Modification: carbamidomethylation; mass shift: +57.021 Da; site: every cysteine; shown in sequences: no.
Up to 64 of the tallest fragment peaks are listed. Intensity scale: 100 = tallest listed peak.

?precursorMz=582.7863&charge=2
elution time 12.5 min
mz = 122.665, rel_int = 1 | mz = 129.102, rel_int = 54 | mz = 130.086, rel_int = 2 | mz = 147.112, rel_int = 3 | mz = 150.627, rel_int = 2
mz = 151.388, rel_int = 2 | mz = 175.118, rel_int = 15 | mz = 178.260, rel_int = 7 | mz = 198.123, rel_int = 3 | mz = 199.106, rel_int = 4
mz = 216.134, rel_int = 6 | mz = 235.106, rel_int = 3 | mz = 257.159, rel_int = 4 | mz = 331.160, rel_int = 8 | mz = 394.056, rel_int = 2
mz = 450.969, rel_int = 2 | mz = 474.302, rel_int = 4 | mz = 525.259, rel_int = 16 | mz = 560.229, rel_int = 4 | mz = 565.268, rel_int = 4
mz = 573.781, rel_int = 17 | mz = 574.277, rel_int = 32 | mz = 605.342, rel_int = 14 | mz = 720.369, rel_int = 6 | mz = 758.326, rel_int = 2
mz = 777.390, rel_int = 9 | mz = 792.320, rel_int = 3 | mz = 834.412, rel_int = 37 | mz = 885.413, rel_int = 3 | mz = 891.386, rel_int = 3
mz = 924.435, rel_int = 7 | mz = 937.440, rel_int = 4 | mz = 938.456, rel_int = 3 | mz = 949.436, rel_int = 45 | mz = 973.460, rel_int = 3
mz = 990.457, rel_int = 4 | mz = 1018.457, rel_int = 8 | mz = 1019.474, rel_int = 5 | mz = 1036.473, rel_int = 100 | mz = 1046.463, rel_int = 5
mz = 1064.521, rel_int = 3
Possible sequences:
* KSDGGDMTVVR: very strong, 99%
Theoretical neutral mass: 1163.5605 Da | Error: -2.1 ppm | Share of listed intensity explained: 71% | Backbone bonds with an ion: 10 of 10 | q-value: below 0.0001 | Protein match: Low-density lipoprotein receptor-related protein 2 (Lrp2, A2ARV4) | Protein's organism: Mus musculus | Observed mass: 1163.558 Da
Annotated peaks: y1+ 175.118; b2-H2O+ 198.123; b2-NH3+ 199.106; b2+ 216.134; y2-NH3+ 257.159; b3+ 331.160; y4+ 474.302; b6+ 560.229; prec-H2O++ 573.781; prec-NH3++ 574.277; y5+ 605.342; y6+ 720.369; y7+ 777.390; b8+ 792.320; y8+ 834.412; b9+ 891.386; y9+ 949.436; b10+ 990.457; y10-H2O+ 1018.457; y10+ 1036.473

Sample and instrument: Species sampled: Mus musculus. Experimental condition: material: kidney; time: adult; extract: 80S ribosome (monosome) proteins. Digestion: trypsin. Measured on Orbitrap Fusion Lumos (HCD).